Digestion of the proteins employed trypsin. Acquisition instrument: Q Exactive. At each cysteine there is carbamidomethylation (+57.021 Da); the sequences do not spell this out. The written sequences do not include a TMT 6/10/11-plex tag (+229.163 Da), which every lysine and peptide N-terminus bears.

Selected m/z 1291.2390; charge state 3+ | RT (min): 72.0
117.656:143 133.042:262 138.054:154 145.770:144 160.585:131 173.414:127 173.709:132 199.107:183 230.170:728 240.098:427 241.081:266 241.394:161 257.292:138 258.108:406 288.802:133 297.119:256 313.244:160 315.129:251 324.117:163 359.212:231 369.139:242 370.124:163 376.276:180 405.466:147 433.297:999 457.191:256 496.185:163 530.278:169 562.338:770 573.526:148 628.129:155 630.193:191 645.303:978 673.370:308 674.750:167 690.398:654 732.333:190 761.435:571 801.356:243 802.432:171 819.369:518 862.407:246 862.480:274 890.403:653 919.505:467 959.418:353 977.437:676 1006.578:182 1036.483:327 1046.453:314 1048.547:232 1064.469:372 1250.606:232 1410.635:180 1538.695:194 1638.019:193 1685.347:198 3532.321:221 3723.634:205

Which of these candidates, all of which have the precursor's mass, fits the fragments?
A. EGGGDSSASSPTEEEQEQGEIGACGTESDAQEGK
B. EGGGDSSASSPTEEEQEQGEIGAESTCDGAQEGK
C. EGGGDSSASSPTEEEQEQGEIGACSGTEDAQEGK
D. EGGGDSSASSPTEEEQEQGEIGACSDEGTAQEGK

D; EGGGDSSASSPTEEEQEQGEIGACSDEGTAQEGK. Matched fragment ions of the b and y series: 16 for A, 15 for B, 16 for C and 19 for D.

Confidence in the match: firm
Peaks accounted for: imm. C(cam) = 133.042, int. PT = 199.107, whole tag = 230.170, int. EQ-H2O = 240.098, int. EQ = 258.108, int. EQG-H2O = 297.119, int. EQG = 315.129, b1 = 359.212, y1 = 376.276, y2 = 433.297, int. PTEE = 457.191, b4 = 530.278, y3 = 562.338, b5 = 645.303, y4-NH3 = 673.370, y4 = 690.398, b6 = 732.333, y5 = 761.435, b7-H2O = 801.356, b7 = 819.369, a8 = 862.407, y6 = 862.480, b8 = 890.403, y7 = 919.505, b9-H2O = 959.418, b9 = 977.437, b10-H2O = 1046.453, y8 = 1048.547, b10 = 1064.469, y10 = 1250.606, y11 = 1410.635, y13 = 1538.695